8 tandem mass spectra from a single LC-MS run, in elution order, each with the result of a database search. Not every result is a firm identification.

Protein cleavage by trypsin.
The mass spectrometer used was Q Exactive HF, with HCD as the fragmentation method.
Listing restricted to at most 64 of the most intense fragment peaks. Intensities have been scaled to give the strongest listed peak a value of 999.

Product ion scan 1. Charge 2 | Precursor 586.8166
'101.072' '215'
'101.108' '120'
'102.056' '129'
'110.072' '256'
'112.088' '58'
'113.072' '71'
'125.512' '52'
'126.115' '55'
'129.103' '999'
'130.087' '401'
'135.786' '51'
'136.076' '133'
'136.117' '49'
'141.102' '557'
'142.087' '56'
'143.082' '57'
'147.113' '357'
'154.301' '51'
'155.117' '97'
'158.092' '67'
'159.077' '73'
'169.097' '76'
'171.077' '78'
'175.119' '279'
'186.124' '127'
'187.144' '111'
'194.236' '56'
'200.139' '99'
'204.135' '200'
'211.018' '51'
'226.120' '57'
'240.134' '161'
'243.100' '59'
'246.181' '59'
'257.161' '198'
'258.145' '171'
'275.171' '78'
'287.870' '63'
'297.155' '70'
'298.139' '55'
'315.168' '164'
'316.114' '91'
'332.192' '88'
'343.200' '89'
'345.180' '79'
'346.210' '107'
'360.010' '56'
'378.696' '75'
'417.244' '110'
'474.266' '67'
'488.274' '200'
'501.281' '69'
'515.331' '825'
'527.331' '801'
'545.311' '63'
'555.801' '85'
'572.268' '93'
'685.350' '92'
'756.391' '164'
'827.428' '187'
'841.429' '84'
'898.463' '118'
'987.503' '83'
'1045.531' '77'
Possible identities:
* KADE(cam)ALAAAQK - low
* K(cam)ADEALAAAQK - very low
The peaks do not settle the modification site.
Marked peaks under the best match:
'101.072' '215' <immonium Q>
'101.108' '120' <a1>
'102.056' '129' <?>
'110.072' '256' <?>
'112.088' '58' <?>
'113.072' '71' <?>
'125.512' '52' <?>
'126.115' '55' <?>
'129.103' '999' <y1-H2O>
'130.087' '401' <y1-NH3>
'135.786' '51' <?>
'136.076' '133' <?>
'136.117' '49' <?>
'141.102' '557' <?>
'142.087' '56' <?>
'143.082' '57' <?>
'147.113' '357' <y1>
'154.301' '51' <?>
'155.117' '97' <?>
'158.092' '67' <?>
'159.077' '73' <?>
'169.097' '76' <?>
'171.077' '78' <?>
'175.119' '279' <?>
'186.124' '127' <?>
'187.144' '111' <?>
'194.236' '56' <?>
'200.139' '99' <b2>
'204.135' '200' <?>
'211.018' '51' <?>
'226.120' '57' <?>
'240.134' '161' <?>
'243.100' '59' <?>
'246.181' '59' <?>
'257.161' '198' <y2-H2O>
'258.145' '171' <y2-NH3>
'275.171' '78' <y2>
'287.870' '63' <?>
'297.155' '70' <b3-H2O>
'298.139' '55' <b3-NH3>
'315.168' '164' <b3>
'316.114' '91' <?>
'332.192' '88' <?>
'343.200' '89' <?>
'345.180' '79' <?>
'346.210' '107' <y3>
'360.010' '56' <?>
'378.696' '75' <b7++>
'417.244' '110' <y4>
'474.266' '67' <?>
'488.274' '200' <y5>
'501.281' '69' <?>
'515.331' '825' <?>
'527.331' '801' <?>
'545.311' '63' <?>
'555.801' '85' <?>
'572.268' '93' <b5>
'685.350' '92' <b6>
'756.391' '164' <b7>
'827.428' '187' <b8>
'841.429' '84' <y8-NH3>
'898.463' '118' <b9>
'987.503' '83' <?>
'1045.531' '77' <?>

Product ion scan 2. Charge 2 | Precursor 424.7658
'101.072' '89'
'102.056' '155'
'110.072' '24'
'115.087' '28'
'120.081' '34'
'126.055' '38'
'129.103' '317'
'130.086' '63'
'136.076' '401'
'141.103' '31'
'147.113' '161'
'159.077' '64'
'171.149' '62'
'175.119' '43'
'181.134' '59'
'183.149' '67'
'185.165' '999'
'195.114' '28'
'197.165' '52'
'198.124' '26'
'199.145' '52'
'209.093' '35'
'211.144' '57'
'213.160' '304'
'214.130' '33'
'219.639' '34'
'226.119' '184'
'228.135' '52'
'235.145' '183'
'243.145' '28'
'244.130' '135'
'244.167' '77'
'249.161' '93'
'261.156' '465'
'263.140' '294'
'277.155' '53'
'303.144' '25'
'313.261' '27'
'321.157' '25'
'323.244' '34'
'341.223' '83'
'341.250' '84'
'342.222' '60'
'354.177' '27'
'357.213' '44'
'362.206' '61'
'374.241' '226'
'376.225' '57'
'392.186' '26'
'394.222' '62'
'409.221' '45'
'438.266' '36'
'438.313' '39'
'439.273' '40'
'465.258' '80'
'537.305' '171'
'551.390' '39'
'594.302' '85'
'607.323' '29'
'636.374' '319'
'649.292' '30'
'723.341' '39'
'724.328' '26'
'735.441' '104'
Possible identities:
* IVVYLNK - high
Marked peaks:
'101.072' '89' <?>
'102.056' '155' <?>
'110.072' '24' <?>
'115.087' '28' <?>
'120.081' '34' <?>
'126.055' '38' <?>
'129.103' '317' <y1-H2O>
'130.086' '63' <y1-NH3>
'136.076' '401' <immonium Y>
'141.103' '31' <?>
'147.113' '161' <y1>
'159.077' '64' <?>
'171.149' '62' <int VV-CO>
'175.119' '43' <?>
'181.134' '59' <?>
'183.149' '67' <?>
'185.165' '999' <a2>
'195.114' '28' <?>
'197.165' '52' <?>
'198.124' '26' <?>
'199.145' '52' <int VV>
'209.093' '35' <?>
'211.144' '57' <?>
'213.160' '304' <b2>
'214.130' '33' <?>
'219.639' '34' <?>
'226.119' '184' <?>
'228.135' '52' <int LN>
'235.145' '183' <int VY-CO>
'243.145' '28' <y2-H2O>
'244.130' '135' <y2-NH3>
'244.167' '77' <?>
'249.161' '93' <int YL-CO>
'261.156' '465' <y2>
'263.140' '294' <int VY>
'277.155' '53' <int YL>
'303.144' '25' <?>
'313.261' '27' <?>
'321.157' '25' <?>
'323.244' '34' <?>
'341.223' '83' <?>
'341.250' '84' <?>
'342.222' '60' <?>
'354.177' '27' <?>
'357.213' '44' <y3-NH3>
'362.206' '61' <int VVY>
'374.241' '226' <y3>
'376.225' '57' <int VYL>
'392.186' '26' <?>
'394.222' '62' <?>
'409.221' '45' <?>
'438.266' '36' <?>
'438.313' '39' <?>
'439.273' '40' <?>
'465.258' '80' <?>
'537.305' '171' <y4>
'551.390' '39' <?>
'594.302' '85' <?>
'607.323' '29' <?>
'636.374' '319' <y5>
'649.292' '30' <?>
'723.341' '39' <?>
'724.328' '26' <?>
'735.441' '104' <y6>

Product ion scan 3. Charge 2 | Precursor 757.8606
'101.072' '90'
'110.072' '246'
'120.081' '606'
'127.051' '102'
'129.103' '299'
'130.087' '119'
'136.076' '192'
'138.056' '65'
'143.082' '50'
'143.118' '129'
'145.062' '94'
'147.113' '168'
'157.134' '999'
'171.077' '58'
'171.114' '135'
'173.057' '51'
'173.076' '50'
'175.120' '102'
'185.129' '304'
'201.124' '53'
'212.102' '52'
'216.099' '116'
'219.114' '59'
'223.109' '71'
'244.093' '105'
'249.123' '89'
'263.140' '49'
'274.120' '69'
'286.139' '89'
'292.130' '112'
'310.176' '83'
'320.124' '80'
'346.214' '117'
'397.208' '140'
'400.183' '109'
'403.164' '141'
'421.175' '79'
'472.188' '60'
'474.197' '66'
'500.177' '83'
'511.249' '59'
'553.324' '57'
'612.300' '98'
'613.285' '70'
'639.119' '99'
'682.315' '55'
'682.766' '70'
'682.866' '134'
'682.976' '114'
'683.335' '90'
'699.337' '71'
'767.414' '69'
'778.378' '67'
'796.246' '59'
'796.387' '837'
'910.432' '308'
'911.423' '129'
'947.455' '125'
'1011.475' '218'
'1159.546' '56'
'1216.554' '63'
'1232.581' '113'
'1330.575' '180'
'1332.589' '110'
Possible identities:
* ALN(deam)GFTNPSTNSYK - fairly high
Marked peaks:
'101.072' '90' <?>
'110.072' '246' <?>
'120.081' '606' <immonium F>
'127.051' '102' <?>
'129.103' '299' <y1-H2O>
'130.087' '119' <y1-NH3>
'136.076' '192' <immonium Y>
'138.056' '65' <?>
'143.082' '50' <?>
'143.118' '129' <?>
'145.062' '94' <int N(deam)G-CO>
'147.113' '168' <y1>
'157.134' '999' <a2>
'171.077' '58' <?>
'171.114' '135' <?>
'173.057' '51' <int N(deam)G>
'173.076' '50' <?>
'175.120' '102' <?>
'185.129' '304' <b2>
'201.124' '53' <?>
'212.102' '52' <int NP>
'216.099' '116' <int TN>
'219.114' '59' <?>
'223.109' '71' <?>
'244.093' '105' <?>
'249.123' '89' <int FT>
'263.140' '49' <?>
'274.120' '69' <?>
'286.139' '89' <int LN(deam)G>
'292.130' '112' <?>
'310.176' '83' <y2>
'320.124' '80' <int N(deam)GF>
'346.214' '117' <?>
'397.208' '140' <y3>
'400.183' '109' <int TNPS>
'403.164' '141' <?>
'421.175' '79' <int N(deam)GFT>
'472.188' '60' <?>
'474.197' '66' <?>
'500.177' '83' <?>
'511.249' '59' <y4>
'553.324' '57' <?>
'612.300' '98' <y5>
'613.285' '70' <?>
'639.119' '99' <?>
'682.315' '55' <y6-NH3>
'682.766' '70' <?>
'682.866' '134' <?>
'682.976' '114' <?>
'683.335' '90' <?>
'699.337' '71' <y6>
'767.414' '69' <?>
'778.378' '67' <y7-H2O>
'796.246' '59' <?>
'796.387' '837' <y7>
'910.432' '308' <y8>
'911.423' '129' <?>
'947.455' '125' <?>
'1011.475' '218' <y9>
'1159.546' '56' <?>
'1216.554' '63' <?>
'1232.581' '113' <?>
'1330.575' '180' <y12>
'1332.589' '110' <?>

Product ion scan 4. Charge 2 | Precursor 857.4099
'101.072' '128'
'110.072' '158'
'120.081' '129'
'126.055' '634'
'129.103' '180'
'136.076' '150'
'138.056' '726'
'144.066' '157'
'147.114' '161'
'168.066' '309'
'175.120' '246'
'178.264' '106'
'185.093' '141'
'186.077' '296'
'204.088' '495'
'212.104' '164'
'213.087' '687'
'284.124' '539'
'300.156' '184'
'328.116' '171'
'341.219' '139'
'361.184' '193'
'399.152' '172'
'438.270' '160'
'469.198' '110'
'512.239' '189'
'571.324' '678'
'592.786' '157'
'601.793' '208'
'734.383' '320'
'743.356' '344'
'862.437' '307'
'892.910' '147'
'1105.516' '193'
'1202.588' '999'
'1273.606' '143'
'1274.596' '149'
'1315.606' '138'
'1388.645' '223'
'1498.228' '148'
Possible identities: no peptide assigned

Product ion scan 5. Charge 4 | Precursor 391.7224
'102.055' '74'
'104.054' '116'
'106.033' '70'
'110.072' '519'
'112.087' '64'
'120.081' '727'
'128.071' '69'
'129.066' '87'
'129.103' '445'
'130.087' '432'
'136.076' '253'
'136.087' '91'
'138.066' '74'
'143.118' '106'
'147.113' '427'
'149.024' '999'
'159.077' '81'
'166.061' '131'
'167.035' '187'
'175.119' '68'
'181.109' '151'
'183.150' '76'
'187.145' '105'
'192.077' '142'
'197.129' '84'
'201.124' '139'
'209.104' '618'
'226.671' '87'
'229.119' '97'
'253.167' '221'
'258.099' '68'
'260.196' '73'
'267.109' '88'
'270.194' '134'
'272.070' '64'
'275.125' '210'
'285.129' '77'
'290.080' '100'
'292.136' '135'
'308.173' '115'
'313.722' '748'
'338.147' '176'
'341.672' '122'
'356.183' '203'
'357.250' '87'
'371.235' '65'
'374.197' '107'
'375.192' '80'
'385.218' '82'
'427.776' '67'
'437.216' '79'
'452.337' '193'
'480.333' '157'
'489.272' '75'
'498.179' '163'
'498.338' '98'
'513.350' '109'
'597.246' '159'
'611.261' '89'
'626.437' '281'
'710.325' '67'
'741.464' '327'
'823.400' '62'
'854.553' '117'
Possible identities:
* VAHEC(cam)ILDLRPLK - high
Marked peaks:
'102.055' '74' <immonium E>
'104.054' '116' <?>
'106.033' '70' <?>
'110.072' '519' <immonium H>
'112.087' '64' <immonium R-NH3>
'120.081' '727' <?>
'128.071' '69' <?>
'129.066' '87' <?>
'129.103' '445' <y1-H2O>
'130.087' '432' <y1-NH3>
'136.076' '253' <?>
'136.087' '91' <?>
'138.066' '74' <?>
'143.118' '106' <a2>
'147.113' '427' <y1>
'149.024' '999' <?>
'159.077' '81' <?>
'166.061' '131' <?>
'167.035' '187' <?>
'175.119' '68' <?>
'181.109' '151' <?>
'183.150' '76' <?>
'187.145' '105' <?>
'192.077' '142' <?>
'197.129' '84' <?>
'201.124' '139' <?>
'209.104' '618' <?>
'226.671' '87' <?>
'229.119' '97' <?>
'253.167' '221' <?>
'258.099' '68' <?>
'260.196' '73' <y2>
'267.109' '88' <?>
'270.194' '134' <?>
'272.070' '64' <?>
'275.125' '210' <?>
'285.129' '77' <?>
'290.080' '100' <?>
'292.136' '135' <?>
'308.173' '115' <b3>
'313.722' '748' <y5++>
'338.147' '176' <int AHE>
'341.672' '122' <?>
'356.183' '203' <?>
'357.250' '87' <y3>
'371.235' '65' <y6++>
'374.197' '107' <?>
'375.192' '80' <?>
'385.218' '82' <int DLR>
'427.776' '67' <y7++>
'437.216' '79' <b4>
'452.337' '193' <?>
'480.333' '157' <int LRPL>
'489.272' '75' <?>
'498.179' '163' <int AHEC(cam)>
'498.338' '98' <?>
'513.350' '109' <y4>
'597.246' '159' <b5>
'611.261' '89' <?>
'626.437' '281' <y5>
'710.325' '67' <b6>
'741.464' '327' <y6>
'823.400' '62' <?>
'854.553' '117' <y7>

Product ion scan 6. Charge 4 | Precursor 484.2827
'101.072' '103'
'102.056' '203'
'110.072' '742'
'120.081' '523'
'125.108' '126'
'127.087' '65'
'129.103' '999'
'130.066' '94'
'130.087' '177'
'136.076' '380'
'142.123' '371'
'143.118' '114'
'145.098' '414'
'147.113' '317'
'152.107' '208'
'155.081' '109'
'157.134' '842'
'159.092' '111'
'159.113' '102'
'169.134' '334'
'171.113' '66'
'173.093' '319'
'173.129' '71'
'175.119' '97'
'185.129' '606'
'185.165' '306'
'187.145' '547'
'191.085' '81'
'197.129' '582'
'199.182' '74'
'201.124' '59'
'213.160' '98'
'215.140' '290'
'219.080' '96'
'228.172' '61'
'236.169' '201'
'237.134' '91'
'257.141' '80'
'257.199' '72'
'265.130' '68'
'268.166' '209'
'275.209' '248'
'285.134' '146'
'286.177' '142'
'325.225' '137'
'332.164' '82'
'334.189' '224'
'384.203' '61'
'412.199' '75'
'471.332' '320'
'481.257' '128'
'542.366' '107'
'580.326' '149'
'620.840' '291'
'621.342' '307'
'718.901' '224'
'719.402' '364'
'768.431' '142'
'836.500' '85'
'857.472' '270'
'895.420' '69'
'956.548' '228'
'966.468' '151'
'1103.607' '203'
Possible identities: unknown

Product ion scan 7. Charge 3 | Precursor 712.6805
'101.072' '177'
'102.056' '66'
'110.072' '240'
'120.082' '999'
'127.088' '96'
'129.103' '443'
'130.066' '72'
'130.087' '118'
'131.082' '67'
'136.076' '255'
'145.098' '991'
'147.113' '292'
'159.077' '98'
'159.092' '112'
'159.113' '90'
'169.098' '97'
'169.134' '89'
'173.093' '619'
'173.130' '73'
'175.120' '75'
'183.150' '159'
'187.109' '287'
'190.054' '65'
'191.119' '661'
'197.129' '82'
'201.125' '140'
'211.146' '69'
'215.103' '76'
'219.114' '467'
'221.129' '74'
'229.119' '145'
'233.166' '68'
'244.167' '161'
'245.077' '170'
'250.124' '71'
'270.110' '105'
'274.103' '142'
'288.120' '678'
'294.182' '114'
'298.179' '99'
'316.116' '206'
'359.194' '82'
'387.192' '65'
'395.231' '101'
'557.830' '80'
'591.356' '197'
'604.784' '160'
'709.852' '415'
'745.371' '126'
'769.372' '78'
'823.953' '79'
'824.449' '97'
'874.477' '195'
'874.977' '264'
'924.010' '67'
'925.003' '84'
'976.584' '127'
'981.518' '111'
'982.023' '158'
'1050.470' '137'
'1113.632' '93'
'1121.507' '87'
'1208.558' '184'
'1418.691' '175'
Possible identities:
* AFLDEAAPLSAGSHAE(me)STGYK - very low
Marked peaks:
'101.072' '177' <?>
'102.056' '66' <immonium E>
'110.072' '240' <immonium H>
'120.082' '999' <immonium F>
'127.088' '96' <?>
'129.103' '443' <y1-H2O>
'130.066' '72' <?>
'130.087' '118' <y1-NH3>
'131.082' '67' <?>
'136.076' '255' <immonium Y>
'145.098' '991' <?>
'147.113' '292' <y1>
'159.077' '98' <?>
'159.092' '112' <?>
'159.113' '90' <?>
'169.098' '97' <?>
'169.134' '89' <?>
'173.093' '619' <?>
'173.130' '73' <?>
'175.120' '75' <?>
'183.150' '159' <?>
'187.109' '287' <?>
'190.054' '65' <?>
'191.119' '661' <a2>
'197.129' '82' <?>
'201.125' '140' <?>
'211.146' '69' <?>
'215.103' '76' <?>
'219.114' '467' <b2>
'221.129' '74' <?>
'229.119' '145' <?>
'233.166' '68' <?>
'244.167' '161' <?>
'245.077' '170' <?>
'250.124' '71' <?>
'270.110' '105' <?>
'274.103' '142' <?>
'288.120' '678' <?>
'294.182' '114' <?>
'298.179' '99' <int PLS>
'316.116' '206' <int DEA>
'359.194' '82' <?>
'387.192' '65' <?>
'395.231' '101' <?>
'557.830' '80' <?>
'591.356' '197' <?>
'604.784' '160' <y12++>
'709.852' '415' <y14++>
'745.371' '126' <y15++>
'769.372' '78' <y7>
'823.953' '79' <?>
'824.449' '97' <?>
'874.477' '195' <?>
'874.977' '264' <?>
'924.010' '67' <?>
'925.003' '84' <?>
'976.584' '127' <?>
'981.518' '111' <?>
'982.023' '158' <?>
'1050.470' '137' <?>
'1113.632' '93' <?>
'1121.507' '87' <?>
'1208.558' '184' <y12>
'1418.691' '175' <y14>

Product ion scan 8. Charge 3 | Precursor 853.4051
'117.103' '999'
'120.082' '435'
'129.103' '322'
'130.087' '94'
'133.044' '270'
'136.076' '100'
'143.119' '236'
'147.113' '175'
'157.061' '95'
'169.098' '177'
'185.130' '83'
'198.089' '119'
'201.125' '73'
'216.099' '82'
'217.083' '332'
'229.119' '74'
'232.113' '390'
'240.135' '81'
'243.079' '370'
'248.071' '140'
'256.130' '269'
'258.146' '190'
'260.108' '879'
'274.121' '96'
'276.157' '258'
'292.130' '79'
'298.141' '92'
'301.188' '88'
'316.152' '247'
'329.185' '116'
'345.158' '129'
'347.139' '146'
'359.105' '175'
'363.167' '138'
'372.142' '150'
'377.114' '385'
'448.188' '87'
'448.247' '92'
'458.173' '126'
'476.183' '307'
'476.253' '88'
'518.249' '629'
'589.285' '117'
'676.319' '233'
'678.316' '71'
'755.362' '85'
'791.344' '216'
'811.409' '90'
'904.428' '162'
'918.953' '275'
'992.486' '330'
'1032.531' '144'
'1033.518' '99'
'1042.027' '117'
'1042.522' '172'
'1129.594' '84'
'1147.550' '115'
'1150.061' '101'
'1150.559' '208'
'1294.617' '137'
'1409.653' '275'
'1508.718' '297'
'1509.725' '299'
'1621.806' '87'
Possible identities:
* VC(cam)SEVFGSAIVDFDKIDSAP(ox)EEK - medium
Marked peaks:
'117.103' '999' <?>
'120.082' '435' <immonium F>
'129.103' '322' <y1-H2O>
'130.087' '94' <y1-NH3>
'133.044' '270' <immonium C(cam)>
'136.076' '100' <?>
'143.119' '236' <?>
'147.113' '175' <y1>
'157.061' '95' <?>
'169.098' '177' <?>
'185.130' '83' <int AI>
'198.089' '119' <int GSA-H2O>
'201.125' '73' <int EV-CO>
'216.099' '82' <int GSA>
'217.083' '332' <int SE>
'229.119' '74' <int EV>
'232.113' '390' <a2>
'240.135' '81' <?>
'243.079' '370' <?>
'248.071' '140' <int C(cam)S>
'256.130' '269' <?>
'258.146' '190' <y2-H2O>
'260.108' '879' <b2>
'274.121' '96' <int FGS-H2O>
'276.157' '258' <y2>
'292.130' '79' <int FGS>
'298.141' '92' <int SEV-H2O>
'301.188' '88' <?>
'316.152' '247' <int SEV>
'329.185' '116' <int GSAI>
'345.158' '129' <?>
'347.139' '146' <b3>
'359.105' '175' <int C(cam)SE-H2O>
'363.167' '138' <int FGSA>
'372.142' '150' <int P(ox)EE>
'377.114' '385' <int C(cam)SE>
'448.188' '87' <a4>
'448.247' '92' <?>
'458.173' '126' <b4-H2O>
'476.183' '307' <b4>
'476.253' '88' <?>
'518.249' '629' <y4>
'589.285' '117' <y5>
'676.319' '233' <y6>
'678.316' '71' <?>
'755.362' '85' <?>
'791.344' '216' <y7>
'811.409' '90' <y14++>
'904.428' '162' <y8>
'918.953' '275' <y17++>
'992.486' '330' <y18++>
'1032.531' '144' <y9>
'1033.518' '99' <y19-NH3++>
'1042.027' '117' <y19++>
'1042.522' '172' <y19++ 13C>
'1129.594' '84' <?>
'1147.550' '115' <y10>
'1150.061' '101' <y21++>
'1150.559' '208' <y21++ 13C>
'1294.617' '137' <y11>
'1409.653' '275' <y12>
'1508.718' '297' <y13>
'1509.725' '299' <y13 13C>
'1621.806' '87' <y14>